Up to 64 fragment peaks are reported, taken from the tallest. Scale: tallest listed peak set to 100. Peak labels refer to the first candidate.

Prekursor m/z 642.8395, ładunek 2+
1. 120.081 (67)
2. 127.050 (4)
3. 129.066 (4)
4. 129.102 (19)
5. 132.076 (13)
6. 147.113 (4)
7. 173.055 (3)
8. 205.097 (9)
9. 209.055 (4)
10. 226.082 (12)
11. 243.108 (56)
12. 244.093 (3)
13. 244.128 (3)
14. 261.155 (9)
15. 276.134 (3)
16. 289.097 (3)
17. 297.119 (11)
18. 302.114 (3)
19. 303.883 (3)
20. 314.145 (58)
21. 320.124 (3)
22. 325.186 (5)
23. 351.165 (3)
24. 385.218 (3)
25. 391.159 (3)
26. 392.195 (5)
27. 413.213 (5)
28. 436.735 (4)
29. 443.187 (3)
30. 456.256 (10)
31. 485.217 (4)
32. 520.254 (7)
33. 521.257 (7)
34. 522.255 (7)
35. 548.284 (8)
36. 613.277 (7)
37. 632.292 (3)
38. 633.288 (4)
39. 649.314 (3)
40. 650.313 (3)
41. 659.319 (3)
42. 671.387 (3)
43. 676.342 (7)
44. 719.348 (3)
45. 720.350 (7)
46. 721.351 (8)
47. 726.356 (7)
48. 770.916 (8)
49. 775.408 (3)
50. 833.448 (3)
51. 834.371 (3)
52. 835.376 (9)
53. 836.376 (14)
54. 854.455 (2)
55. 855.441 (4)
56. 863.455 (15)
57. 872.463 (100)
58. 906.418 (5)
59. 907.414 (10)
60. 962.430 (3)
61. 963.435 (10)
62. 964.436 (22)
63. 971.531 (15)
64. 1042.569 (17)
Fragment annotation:
ion	m/z
y1 +K	147.113
y4 +C[Carbamidomethyl]QL	548.284
y5 +Q	676.342
y6 +V	775.408
y7 +P	872.463
y7(2+)	436.735
y8 +V	971.531
y9 +A	1042.569
b2 +NQ	243.108
b3 +A	314.145
b4 +V	413.213
y1-18	129.102
y5-17	659.319
y7-17	855.441
b2-17	226.082
b3-17	297.119
a4	385.218
internal-QC[Carbamidomethyl]	289.097
internal-PVQ	325.186
internal-PVQC[Carbamidomethyl]	485.217
internal-PVQC[Carbamidomethyl]Q	613.277
internal-PVQC[Carbamidomethyl]QL	726.356
Potential peptides:
* NQAVPVQC[Carbamidomethyl]QLK (confident)
Mass error: -0.9 ppm | Intensity explained: 53% | Bond coverage: 7 of 10 | From protein: Protein ATP1B4 (ATP1B4, Q9UN42) | Protein positions: 322-332 | Organism: Homo sapiens | Measured neutral mass: 1283.664 Da | Order not shown by the fragments: N1-Q2, C8-L10

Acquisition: Taxon: Homo sapiens. Recorded for this sample: material: right atrium biopsy; clinical group: mitral valve regurgitation; fraction: 3. The digest was prepared with trypsin. The mass spectrometer used was Q Exactive, with HCD as the fragmentation method.